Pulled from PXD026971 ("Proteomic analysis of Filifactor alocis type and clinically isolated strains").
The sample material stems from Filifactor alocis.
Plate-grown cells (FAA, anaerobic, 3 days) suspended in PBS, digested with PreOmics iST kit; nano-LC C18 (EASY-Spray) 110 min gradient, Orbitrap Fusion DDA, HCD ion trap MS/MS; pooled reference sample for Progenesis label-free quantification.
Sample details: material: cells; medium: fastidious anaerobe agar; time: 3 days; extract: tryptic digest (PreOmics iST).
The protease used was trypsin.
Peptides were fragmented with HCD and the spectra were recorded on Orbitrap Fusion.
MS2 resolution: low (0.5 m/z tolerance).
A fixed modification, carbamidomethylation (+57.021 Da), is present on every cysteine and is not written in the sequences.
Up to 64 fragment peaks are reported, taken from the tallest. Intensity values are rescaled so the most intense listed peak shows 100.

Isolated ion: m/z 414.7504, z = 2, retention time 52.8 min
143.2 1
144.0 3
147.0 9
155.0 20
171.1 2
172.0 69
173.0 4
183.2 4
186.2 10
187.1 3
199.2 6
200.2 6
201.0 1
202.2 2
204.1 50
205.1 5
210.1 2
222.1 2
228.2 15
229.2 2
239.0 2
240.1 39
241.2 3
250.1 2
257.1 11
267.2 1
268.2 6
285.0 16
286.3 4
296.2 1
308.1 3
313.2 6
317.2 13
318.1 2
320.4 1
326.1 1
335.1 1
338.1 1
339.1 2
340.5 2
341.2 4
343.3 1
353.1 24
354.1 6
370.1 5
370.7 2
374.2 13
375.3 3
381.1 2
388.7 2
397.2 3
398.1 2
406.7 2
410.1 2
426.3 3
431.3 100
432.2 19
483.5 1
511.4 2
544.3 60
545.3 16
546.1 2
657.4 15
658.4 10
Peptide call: GNLLGGLGK
Confidence: 99%
Mods: none
Monoisotopic mass: 827.4865 Da
Bond coverage: 7 of 8
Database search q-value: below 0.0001
Species: Filifactor alocis
What each peak is:
- 147.0: y1
- 204.1: y2
- 317.2: y3
- 374.2: y4
- 431.3: y5
- 544.3: y6
- 657.4: y7
- 172.0: b2
- 285.0: b3
- 186.2: y2-H2O
- 155.0: b2-NH3
- 268.2: b3-NH3
- 381.1: b4-NH3
- 144.0: a2
- 257.1: a3
- 375.3: y4 isotope
- 432.2: y5 isotope
- 545.3: y6 isotope